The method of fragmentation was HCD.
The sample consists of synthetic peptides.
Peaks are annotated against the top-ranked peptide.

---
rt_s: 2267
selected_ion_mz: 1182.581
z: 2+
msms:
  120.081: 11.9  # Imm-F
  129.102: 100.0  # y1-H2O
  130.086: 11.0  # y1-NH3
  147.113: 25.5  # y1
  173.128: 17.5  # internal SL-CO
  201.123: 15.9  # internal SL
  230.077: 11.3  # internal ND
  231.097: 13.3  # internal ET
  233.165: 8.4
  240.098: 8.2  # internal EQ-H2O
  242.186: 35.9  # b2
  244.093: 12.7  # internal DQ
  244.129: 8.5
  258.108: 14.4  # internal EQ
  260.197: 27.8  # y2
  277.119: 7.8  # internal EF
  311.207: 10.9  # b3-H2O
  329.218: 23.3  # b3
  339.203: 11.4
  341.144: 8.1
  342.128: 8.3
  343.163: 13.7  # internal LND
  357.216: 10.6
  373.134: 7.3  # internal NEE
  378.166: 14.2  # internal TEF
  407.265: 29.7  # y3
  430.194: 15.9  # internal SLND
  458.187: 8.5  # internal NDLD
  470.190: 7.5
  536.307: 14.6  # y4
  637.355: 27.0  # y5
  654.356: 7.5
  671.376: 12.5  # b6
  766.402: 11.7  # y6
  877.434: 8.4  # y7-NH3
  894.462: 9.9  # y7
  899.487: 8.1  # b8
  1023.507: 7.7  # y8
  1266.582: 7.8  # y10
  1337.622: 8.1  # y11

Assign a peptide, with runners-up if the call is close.
LKSLNDLDQANEEQETEFLK
Confidence: 99%

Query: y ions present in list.
y1, y2, y3, y4, y5, y6, y7, y8, y10 and y11.